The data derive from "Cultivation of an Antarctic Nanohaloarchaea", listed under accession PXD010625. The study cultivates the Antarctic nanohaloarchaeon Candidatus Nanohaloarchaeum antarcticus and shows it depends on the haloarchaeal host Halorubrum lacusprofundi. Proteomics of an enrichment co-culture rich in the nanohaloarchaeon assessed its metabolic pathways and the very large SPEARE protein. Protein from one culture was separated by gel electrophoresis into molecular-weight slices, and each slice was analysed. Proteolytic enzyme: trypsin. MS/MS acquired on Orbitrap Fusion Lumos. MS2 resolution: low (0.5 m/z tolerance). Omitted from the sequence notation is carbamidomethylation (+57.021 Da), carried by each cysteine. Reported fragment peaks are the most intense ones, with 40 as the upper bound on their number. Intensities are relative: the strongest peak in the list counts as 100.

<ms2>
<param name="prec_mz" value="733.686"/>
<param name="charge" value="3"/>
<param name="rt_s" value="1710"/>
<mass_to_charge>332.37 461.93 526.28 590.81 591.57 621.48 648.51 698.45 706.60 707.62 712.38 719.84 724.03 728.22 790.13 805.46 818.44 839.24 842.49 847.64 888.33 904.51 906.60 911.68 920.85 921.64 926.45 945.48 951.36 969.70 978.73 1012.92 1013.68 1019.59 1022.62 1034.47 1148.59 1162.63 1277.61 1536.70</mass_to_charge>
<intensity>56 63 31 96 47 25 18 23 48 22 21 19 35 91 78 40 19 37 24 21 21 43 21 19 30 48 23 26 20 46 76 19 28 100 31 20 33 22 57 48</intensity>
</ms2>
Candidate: SRDYVIAVDEESGDRAGFGR - almost certain
Modifications: none; Formula: C92H143N29O34; Calculated monoisotopic mass: 2198.0352 Da; Share of listed intensity explained: 59%; Cleavages seen: 11 of 19; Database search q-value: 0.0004; Residues the ladder does not order: S1-R2, I6-A7, S12-D14, R15-G19
Peak assignments:
ion	m/z
b9	1019.59
y11(2+)	590.81
y15(2+)	790.13
y18(2+)	978.73
y9(2+)	461.93
b11	1277.61
y6(2+)	332.37
b14	1536.70
b8	904.51
b7	805.46
y16(2+)	839.24
b10	1148.59
y10(2+)	526.28
y17(2+)	920.85
b5	621.48
y11-H2O	1162.63
y10-NH3	1034.47
y8-NH3	818.44
b19(2+)	1012.92
y12(2+)	648.51